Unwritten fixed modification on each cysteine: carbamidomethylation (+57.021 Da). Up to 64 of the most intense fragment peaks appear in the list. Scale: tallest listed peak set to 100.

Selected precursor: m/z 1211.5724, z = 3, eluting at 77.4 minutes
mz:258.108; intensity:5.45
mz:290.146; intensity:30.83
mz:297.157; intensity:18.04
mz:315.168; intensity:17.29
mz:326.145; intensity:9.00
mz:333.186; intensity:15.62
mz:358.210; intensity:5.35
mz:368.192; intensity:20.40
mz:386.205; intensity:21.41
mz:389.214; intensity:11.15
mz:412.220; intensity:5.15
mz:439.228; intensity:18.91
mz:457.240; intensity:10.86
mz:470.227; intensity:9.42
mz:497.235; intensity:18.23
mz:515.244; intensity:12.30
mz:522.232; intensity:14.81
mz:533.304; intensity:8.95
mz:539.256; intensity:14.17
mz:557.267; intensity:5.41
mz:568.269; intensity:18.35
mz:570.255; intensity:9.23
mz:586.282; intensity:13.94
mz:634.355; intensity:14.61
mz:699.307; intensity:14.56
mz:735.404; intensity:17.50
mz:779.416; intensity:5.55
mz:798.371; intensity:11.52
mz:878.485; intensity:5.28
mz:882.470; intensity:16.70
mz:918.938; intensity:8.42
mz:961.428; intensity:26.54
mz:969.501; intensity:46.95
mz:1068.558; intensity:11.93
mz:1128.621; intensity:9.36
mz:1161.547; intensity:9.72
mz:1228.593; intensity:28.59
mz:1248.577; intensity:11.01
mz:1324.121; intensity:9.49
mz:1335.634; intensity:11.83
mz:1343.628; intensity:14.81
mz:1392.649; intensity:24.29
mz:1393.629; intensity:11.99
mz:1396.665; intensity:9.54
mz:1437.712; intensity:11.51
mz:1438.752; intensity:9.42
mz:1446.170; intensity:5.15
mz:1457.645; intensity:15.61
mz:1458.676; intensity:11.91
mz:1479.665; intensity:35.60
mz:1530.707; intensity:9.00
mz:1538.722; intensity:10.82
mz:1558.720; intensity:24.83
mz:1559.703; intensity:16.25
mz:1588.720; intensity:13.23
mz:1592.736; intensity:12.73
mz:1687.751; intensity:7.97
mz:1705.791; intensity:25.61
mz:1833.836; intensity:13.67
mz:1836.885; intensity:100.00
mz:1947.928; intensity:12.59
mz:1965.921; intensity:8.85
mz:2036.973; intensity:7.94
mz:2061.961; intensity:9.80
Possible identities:
1) GGANASVWEDITENKNLQFTNDCVSFTTTVSAR - 0.90
Theoretical neutral mass: 3631.6849 Da
Precursor error: +2.9 ppm
Bond coverage: 13 of 32
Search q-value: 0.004
Precursor neutral mass: 3631.695 Da
Specificity: one end was not made by the enzyme
Stretches of unproven order: G1-V7, W8-L17, T20-N21, T29-V30, S31-R33
Explained peaks:
mz:258.108; intensity:5.45; label:unassigned
mz:290.146; intensity:30.83; label:unassigned
mz:297.157; intensity:18.04; label:unassigned
mz:315.168; intensity:17.29; label:unassigned
mz:326.145; intensity:9.00; label:unassigned
mz:333.186; intensity:15.62; label:y3
mz:358.210; intensity:5.35; label:unassigned
mz:368.192; intensity:20.40; label:unassigned
mz:386.205; intensity:21.41; label:unassigned
mz:389.214; intensity:11.15; label:unassigned
mz:412.220; intensity:5.15; label:unassigned
mz:439.228; intensity:18.91; label:unassigned
mz:457.240; intensity:10.86; label:unassigned
mz:470.227; intensity:9.42; label:unassigned
mz:497.235; intensity:18.23; label:unassigned
mz:515.244; intensity:12.30; label:unassigned
mz:522.232; intensity:14.81; label:unassigned
mz:533.304; intensity:8.95; label:y5
mz:539.256; intensity:14.17; label:b7-H2O
mz:557.267; intensity:5.41; label:b7
mz:568.269; intensity:18.35; label:unassigned
mz:570.255; intensity:9.23; label:unassigned
mz:586.282; intensity:13.94; label:unassigned
mz:634.355; intensity:14.61; label:y6
mz:699.307; intensity:14.56; label:unassigned
mz:735.404; intensity:17.50; label:y7
mz:779.416; intensity:5.55; label:unassigned
mz:798.371; intensity:11.52; label:unassigned
mz:878.485; intensity:5.28; label:unassigned
mz:882.470; intensity:16.70; label:y8
mz:918.938; intensity:8.42; label:unassigned
mz:961.428; intensity:26.54; label:unassigned
mz:969.501; intensity:46.95; label:y9
mz:1068.558; intensity:11.93; label:y10
mz:1128.621; intensity:9.36; label:unassigned
mz:1161.547; intensity:9.72; label:unassigned
mz:1228.593; intensity:28.59; label:y11
mz:1248.577; intensity:11.01; label:unassigned
mz:1324.121; intensity:9.49; label:unassigned
mz:1335.634; intensity:11.83; label:unassigned
mz:1343.628; intensity:14.81; label:y12
mz:1392.649; intensity:24.29; label:unassigned
mz:1393.629; intensity:11.99; label:unassigned
mz:1396.665; intensity:9.54; label:unassigned
mz:1437.712; intensity:11.51; label:unassigned
mz:1438.752; intensity:9.42; label:unassigned
mz:1446.170; intensity:5.15; label:unassigned
mz:1457.645; intensity:15.61; label:unassigned
mz:1458.676; intensity:11.91; label:unassigned
mz:1479.665; intensity:35.60; label:unassigned
mz:1530.707; intensity:9.00; label:unassigned
mz:1538.722; intensity:10.82; label:y26^2
mz:1558.720; intensity:24.83; label:y14
mz:1559.703; intensity:16.25; label:unassigned
mz:1588.720; intensity:13.23; label:unassigned
mz:1592.736; intensity:12.73; label:b29-NH3^2
mz:1687.751; intensity:7.97; label:y15-H2O
mz:1705.791; intensity:25.61; label:y15
mz:1833.836; intensity:13.67; label:y16
mz:1836.885; intensity:100.00; label:unassigned
mz:1947.928; intensity:12.59; label:unassigned
mz:1965.921; intensity:8.85; label:unassigned
mz:2036.973; intensity:7.94; label:unassigned
mz:2061.961; intensity:9.80; label:unassigned

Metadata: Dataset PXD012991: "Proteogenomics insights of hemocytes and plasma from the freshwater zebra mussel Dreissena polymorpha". Material from Dreissena polymorpha was analysed. Proteins were subjected to digestion with trypsin. MS/MS acquired on Q Exactive.